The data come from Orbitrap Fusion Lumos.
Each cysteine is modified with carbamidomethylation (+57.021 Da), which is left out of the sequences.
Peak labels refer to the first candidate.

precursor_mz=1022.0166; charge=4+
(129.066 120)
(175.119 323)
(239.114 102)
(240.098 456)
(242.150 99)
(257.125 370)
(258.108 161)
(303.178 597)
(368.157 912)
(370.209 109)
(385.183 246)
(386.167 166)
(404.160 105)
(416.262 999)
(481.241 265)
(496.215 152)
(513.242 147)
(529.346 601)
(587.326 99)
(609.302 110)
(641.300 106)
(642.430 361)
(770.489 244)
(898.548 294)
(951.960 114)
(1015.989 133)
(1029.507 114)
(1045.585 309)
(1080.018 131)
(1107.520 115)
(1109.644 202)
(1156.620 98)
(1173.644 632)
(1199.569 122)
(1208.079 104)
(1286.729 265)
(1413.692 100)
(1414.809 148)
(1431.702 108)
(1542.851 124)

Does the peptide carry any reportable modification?
Yes, it bears oxidation on M26.

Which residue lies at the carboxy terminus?
R (arginine).

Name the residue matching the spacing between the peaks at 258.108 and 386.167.
The residue mass of glutamine (Q) is 128.059, which matches the gap of 128.059.

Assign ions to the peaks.
ion	m/z
y1	175.12
y2	303.18
y3	416.26
y4	529.35
y5	642.43
y6	770.49
y7	898.55
y8	1045.59
y9	1173.64
y9++	587.33
y10	1286.73
y12	1542.85
b2	258.11
b3	386.17
b9	1107.52
b12	1431.70
b16++	951.96
b17++	1015.99
b18++	1080.02
b20++	1208.08
y9-CH4SO	1109.64
y9-NH3	1156.62
b2-H2O	240.10
b3-H2O	368.16
b4-H2O	481.24
b5-H2O	609.30
b12-H2O	1413.69
b20-NH3++	1199.57
int. QL	242.15
int. QQ	257.13
int. QQL	370.21
int. QQQ	385.18
int. QM(ox)Q	404.16
int. QQQQ	513.24

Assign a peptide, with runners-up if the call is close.
EQQLQQSQHPQVSQQQQQQQQQQIQM(ox)QQLLLQR
Conf.: 99%

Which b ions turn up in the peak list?
b2, b3, b9, b12, b16, b17, b18 and b20.